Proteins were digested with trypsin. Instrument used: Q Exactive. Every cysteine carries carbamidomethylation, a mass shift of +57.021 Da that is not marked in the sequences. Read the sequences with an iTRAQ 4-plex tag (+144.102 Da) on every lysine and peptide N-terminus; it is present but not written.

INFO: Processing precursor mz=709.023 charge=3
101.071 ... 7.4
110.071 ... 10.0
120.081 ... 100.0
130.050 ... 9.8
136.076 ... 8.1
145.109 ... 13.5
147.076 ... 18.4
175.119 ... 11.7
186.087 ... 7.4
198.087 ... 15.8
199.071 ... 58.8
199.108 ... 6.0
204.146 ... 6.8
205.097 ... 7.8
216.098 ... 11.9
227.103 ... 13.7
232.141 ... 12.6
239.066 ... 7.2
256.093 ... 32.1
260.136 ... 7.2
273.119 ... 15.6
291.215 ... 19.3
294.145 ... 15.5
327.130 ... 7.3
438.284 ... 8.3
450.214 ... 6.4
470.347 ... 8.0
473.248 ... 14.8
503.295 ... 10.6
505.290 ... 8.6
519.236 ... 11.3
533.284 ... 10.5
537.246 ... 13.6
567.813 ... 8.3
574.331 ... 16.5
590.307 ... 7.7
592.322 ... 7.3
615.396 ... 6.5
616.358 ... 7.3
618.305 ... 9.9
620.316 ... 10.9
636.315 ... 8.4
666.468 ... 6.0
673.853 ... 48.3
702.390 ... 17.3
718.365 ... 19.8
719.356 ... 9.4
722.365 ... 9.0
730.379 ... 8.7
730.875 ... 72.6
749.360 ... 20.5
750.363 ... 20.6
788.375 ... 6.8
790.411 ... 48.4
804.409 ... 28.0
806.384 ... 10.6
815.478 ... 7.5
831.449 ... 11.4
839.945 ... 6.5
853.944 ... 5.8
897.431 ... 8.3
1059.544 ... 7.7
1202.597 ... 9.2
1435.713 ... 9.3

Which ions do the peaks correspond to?
imm Q at 101.071; tag ion at 145.109; y1 at 175.119; a1 at 204.146; b1 at 232.141; b3 at 450.214; y4 at 503.295; b4-H2O at 519.236; b4 at 537.246; y5 at 574.331; b5-H2O at 618.305; b5 at 636.315; y6 at 702.390; b6-H2O at 719.356; b7-H2O at 806.384; y7 at 815.478; y9 at 1059.544

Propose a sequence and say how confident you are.
SSMSVTSLEDELQASIQR
Chance of being right: 99%

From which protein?
Sideroflexin-1 (Sfxn1, Q99JR1), residues 291 to 308.